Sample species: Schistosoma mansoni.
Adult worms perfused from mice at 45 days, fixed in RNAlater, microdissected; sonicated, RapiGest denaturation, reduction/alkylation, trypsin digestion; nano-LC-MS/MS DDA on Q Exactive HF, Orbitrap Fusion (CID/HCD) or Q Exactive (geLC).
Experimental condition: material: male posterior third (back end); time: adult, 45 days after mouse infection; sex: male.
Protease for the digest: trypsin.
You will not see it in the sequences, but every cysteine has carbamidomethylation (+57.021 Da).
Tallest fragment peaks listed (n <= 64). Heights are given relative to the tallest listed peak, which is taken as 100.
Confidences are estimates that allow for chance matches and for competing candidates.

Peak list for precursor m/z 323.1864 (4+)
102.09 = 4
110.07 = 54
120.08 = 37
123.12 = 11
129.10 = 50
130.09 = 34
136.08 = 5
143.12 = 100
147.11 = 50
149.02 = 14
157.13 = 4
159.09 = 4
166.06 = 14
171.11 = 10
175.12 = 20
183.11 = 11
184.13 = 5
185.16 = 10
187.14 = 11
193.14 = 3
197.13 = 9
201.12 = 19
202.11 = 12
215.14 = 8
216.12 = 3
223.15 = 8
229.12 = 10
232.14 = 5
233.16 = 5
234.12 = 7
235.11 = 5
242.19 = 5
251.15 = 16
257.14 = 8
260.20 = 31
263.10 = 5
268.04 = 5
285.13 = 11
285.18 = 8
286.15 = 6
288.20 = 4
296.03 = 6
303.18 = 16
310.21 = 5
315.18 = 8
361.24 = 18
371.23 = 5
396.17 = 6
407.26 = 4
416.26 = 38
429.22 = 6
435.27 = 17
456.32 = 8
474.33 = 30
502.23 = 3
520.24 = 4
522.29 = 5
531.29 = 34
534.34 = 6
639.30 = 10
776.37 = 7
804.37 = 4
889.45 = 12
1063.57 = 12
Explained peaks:
mz,ion
147.11,y1
260.20,y2
407.26,y3
522.29,y4
129.10,y1-H2O
130.09,y1-NH3
242.19,y2-H2O
520.24,FEKD internal
110.07,imm(H)
120.08,imm(F)
Top hit: IIHFEKDFLK, secure
Formula: C63H96N14O15; Precursor mass error: -1.1 ppm; Intensity explained: 30%; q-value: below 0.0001; Organism: Schistosoma mansoni; Neutral mass: 1288.716 Da; Residues whose order the peaks leave open: I1-K6